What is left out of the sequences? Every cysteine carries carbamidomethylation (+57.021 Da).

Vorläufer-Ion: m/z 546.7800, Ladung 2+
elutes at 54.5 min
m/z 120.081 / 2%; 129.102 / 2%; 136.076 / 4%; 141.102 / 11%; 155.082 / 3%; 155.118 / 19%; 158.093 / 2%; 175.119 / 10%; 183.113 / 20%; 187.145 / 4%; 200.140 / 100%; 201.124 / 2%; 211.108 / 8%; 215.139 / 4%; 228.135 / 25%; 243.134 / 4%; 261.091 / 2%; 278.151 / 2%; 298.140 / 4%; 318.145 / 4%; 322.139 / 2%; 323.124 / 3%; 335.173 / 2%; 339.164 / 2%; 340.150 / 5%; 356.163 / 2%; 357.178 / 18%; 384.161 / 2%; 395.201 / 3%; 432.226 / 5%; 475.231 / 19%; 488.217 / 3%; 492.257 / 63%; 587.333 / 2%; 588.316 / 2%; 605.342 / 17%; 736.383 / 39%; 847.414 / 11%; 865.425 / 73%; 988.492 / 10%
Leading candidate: NIEMLPGYR (99%)
PTMs: none
Monoisotopic mass: 1091.5434 Da
Precursor mass error: +1.9 ppm
From protein: Procollagen galactosyltransferase 2 (COLGALT2, Q8IYK4)
Neutral mass: 1091.545 Da
Order not fixed by the main ion series: N1-I2, G7-Y8
Peak annotations:
136.08: immonium Y
155.08: int. PG
158.09: y1-NH3
175.12: y1
200.14: a2
211.11: b2-NH3
215.14: int. IE-CO
228.14: b2
243.13: int. IE
261.09: int. EM
318.15: int. PGY
339.16: b3-H2O
340.15: b3-NH3
357.18: b3
395.20: y3
475.23: y4-NH3
488.22: b4
492.26: y4
588.32: y5-NH3
605.34: y5
736.38: y6
847.41: y7-H2O
865.43: y7

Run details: The material is from Homo sapiens. Fragmentation was done with HCD.